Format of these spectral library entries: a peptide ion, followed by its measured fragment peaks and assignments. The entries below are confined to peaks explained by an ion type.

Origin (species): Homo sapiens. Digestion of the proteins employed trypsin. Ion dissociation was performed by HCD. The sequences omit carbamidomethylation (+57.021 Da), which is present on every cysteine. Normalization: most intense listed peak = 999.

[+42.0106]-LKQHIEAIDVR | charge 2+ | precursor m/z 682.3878
110.07 42 immonium H
128.11 68 a1+
175.12 98 y1+
251.15 25 internal HI
257.16 32 y2-NH3+
266.12 39 internal QH
266.19 70 b2-H2O+
267.17 20 b2-NH3+
274.19 999 y2+
284.20 87 b2+
372.18 26 y3-NH3+
389.22 47 y3+
394.24 31 b3-H2O+
395.23 20 b3-NH3+
412.25 147 b3+
476.76 148 y8++
502.30 37 y4+
521.32 59 a4+
531.79 165 y9-H2O++
532.28 113 b4-NH3+
540.79 90 y9++
549.31 94 b4+
573.33 118 y5+
604.84 60 y10++
634.40 49 a5+
662.40 81 b5+
673.38 155 precursor-H2O++
702.38 351 y6+
815.46 390 y7+
862.47 48 b7+
952.52 569 y8+
975.57 37 b8+
1063.55 98 y9-NH3+
1072.57 41 b9-H2O+
1080.58 402 y9+
1090.58 150 b9+
Confidence: 99%